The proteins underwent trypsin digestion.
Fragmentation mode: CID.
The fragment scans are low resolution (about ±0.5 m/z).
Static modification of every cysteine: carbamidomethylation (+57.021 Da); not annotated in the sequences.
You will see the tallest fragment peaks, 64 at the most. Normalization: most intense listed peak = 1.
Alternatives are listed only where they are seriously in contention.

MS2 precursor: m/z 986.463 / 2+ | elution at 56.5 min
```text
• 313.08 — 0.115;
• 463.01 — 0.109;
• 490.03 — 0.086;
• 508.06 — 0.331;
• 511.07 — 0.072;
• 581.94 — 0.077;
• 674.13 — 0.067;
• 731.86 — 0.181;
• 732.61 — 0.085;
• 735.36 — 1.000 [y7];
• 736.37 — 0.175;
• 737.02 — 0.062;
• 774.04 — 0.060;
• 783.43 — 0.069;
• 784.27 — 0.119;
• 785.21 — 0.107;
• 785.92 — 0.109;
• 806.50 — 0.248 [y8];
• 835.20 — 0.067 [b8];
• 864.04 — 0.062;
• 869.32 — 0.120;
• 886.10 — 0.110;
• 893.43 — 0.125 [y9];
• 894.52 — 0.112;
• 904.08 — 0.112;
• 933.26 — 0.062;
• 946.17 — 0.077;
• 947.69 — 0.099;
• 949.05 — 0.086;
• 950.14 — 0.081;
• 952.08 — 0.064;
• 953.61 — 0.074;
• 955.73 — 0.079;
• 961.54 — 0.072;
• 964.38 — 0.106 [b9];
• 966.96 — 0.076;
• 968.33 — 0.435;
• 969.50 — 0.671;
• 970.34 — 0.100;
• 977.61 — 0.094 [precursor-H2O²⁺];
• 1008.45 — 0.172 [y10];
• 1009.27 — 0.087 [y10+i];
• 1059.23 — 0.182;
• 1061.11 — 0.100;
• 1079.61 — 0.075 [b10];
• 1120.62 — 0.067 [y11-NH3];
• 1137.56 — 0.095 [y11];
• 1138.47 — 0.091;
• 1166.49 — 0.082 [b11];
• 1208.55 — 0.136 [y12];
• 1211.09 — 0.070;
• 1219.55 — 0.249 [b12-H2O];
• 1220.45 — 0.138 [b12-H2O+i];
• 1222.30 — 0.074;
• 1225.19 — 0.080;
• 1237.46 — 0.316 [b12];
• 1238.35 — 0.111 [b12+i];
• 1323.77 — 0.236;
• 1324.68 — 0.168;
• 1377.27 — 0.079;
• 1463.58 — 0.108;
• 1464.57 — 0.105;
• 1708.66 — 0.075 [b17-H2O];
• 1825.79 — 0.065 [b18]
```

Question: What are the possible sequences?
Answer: VTFTAEDAEDSAPSSAFVK
How sure: almost certain, 99%

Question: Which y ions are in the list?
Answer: y7, y8, y9, y10, y11 and y12.